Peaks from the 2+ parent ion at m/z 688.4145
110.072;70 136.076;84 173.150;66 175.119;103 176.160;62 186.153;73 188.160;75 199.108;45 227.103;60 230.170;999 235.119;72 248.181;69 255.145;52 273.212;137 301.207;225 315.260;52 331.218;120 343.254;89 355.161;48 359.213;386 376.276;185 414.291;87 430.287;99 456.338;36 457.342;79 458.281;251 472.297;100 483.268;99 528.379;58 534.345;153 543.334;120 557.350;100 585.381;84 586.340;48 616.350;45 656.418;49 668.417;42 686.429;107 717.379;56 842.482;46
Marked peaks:
376.28	y1 +K[+229.1629]
534.35	y3 +GT
301.21	b1 +[+229.1629]-A
414.29	b2 +L
543.33	b3 +E
656.42	b4 +L
842.48	b6 +AD
273.21	a1
230.17	intact tag
Call: [+229.1629]-ALELADGTK[+229.1629]
Match probability: 99%
Modified residues: a TMT 6/10/11-plex tag on the N-terminus and a TMT 6/10/11-plex tag on K9; Chemical formula: C55[13C]8H108N12[15N]2O19; Calculated mass: 1374.8124 Da; Bond coverage: 6 of 8; Taxon: Emiliania huxleyi
Another precursor seems to contribute: [+229.1629]-ELLTPEQYAAPHPNPR (3+, m/z 688.04): y1 175.12, b2 472.30, y4 483.27, b3 585.38, b4 686.43, y6 717.38

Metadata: Taxon: Emiliania huxleyi. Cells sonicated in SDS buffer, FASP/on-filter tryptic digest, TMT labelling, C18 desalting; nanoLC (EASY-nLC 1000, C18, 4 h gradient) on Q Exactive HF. Proteolytic enzyme: trypsin. Instrument used: Q Exactive HF. Fragmentation used: HCD.